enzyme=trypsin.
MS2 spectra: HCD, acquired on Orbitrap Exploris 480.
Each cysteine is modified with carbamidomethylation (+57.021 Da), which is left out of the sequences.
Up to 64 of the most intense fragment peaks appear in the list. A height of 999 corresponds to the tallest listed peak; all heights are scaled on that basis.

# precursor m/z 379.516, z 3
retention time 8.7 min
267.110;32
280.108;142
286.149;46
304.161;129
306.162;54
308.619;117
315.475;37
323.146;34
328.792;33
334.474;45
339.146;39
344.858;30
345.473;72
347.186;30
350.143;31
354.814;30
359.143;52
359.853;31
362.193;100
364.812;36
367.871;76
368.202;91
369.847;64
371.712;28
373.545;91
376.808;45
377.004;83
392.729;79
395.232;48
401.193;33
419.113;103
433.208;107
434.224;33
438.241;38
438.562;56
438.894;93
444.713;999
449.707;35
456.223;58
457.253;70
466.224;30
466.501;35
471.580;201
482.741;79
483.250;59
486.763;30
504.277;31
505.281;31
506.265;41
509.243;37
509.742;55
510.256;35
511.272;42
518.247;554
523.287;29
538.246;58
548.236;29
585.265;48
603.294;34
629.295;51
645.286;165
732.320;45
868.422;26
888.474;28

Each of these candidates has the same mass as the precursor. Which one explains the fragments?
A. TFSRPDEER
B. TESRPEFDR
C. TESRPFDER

Answer: A (TFSRPDEER). Series b and y, matched ions: 8 for A, 2 for B and 3 for C.

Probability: 0.99
What each peak is: y2 (304.161); y3 (433.208); y4 (548.236); y5 (645.286); y5++ (323.146); y6++ (401.193); y7++ (444.713); y8++ (518.247); y2-H2O (286.149); y8-H2O++ (509.243); y8-NH3++ (509.742); int. SRPD (456.223)